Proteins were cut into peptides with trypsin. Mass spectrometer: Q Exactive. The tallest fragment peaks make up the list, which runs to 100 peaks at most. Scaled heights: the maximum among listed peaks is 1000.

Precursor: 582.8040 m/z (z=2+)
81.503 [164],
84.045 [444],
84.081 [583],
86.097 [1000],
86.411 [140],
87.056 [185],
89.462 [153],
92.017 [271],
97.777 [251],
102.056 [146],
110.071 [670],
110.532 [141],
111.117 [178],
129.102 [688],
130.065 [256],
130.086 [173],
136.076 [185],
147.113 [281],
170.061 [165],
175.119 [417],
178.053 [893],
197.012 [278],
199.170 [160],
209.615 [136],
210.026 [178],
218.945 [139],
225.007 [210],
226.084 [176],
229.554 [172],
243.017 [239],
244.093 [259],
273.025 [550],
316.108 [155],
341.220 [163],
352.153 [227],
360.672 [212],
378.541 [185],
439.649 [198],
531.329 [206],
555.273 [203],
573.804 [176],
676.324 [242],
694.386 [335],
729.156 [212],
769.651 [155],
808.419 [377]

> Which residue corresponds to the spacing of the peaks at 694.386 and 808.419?
Taking the difference yields 114.033, in agreement with asparagine (N), residue mass 114.043.

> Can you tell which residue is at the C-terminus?
Arginine, i.e. R.

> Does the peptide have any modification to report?
Modifications to report: none.

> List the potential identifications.
#1 ENLNYIKDR | 0.98

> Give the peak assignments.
[(175.119, "y1"), (531.329, "y4"), (694.386, "y5"), (808.419, "y6"), (244.093, "b2"), (226.084, "b2-H2O"), (102.056, "a1"), (573.804, "prec-H2O^2"), (84.045, "imm(E-H2O)"), (84.081, "imm(K-NH3)"), (86.097, "imm(L/I)"), (87.056, "imm(N)"), (136.076, "imm(Y)")]

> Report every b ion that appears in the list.
b2.

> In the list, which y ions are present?
y1, y4, y5 and y6.